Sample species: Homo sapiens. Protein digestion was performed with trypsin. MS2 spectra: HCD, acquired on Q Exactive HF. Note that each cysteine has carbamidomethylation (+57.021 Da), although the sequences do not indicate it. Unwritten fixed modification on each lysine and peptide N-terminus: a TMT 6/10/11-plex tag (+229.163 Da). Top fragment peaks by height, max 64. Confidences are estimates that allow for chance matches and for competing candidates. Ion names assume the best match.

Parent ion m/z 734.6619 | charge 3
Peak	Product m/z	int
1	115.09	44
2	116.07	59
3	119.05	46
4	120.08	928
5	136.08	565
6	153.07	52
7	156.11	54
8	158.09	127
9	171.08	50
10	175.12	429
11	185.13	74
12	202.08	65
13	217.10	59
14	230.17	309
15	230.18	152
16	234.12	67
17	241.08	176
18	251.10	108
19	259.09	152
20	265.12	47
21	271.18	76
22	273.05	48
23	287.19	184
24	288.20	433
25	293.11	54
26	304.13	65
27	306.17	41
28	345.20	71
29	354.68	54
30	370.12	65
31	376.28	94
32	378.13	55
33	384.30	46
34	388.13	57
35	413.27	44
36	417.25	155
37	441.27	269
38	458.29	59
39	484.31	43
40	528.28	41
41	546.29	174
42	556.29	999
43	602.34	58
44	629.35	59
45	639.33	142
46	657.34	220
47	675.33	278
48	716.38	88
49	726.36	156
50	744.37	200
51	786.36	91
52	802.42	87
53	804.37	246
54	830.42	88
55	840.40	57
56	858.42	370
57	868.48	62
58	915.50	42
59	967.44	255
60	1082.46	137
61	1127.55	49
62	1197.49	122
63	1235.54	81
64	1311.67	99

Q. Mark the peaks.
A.
immonium F: 120.08
immonium Y: 136.08
y1-NH3+: 158.09
y1+: 175.12
int SN: 202.08
tag ion: 230.17
int EE-H2O: 241.08
int EE: 259.09
int YE-CO: 265.12
y2-NH3+: 271.18
b1+: 287.19
y2+: 288.20
int YE: 293.11
int EEE-H2O: 370.12
int FDD: 378.13
int EEE: 388.13
a3+: 413.27
y3+: 417.25
b3+: 441.27
y4-H2O+: 528.28
y4+: 546.29
b4+: 556.29
a5+: 629.35
b5-H2O+: 639.33
b5+: 657.34
y5+: 675.33
a6+: 716.38
b6-H2O+: 726.36
b6+: 744.37
y6-H2O+: 786.36
y6+: 804.37
a7+: 830.42
b7-H2O+: 840.40
b7+: 858.42
y7+: 967.44
y8+: 1082.46
y9+: 1197.49
b10+: 1235.54

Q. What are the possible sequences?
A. GPGDTSNFDDYEEEEIR
Confidence in the match: 99%

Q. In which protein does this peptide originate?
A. cAMP-dependent protein kinase catalytic subunit alpha (PRKACA, P17612), residues 321 to 337.

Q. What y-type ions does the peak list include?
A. y1, y2, y3, y4, y5, y6, y7, y8 and y9.

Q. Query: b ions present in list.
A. b1, b3, b4, b5, b6, b7 and b10.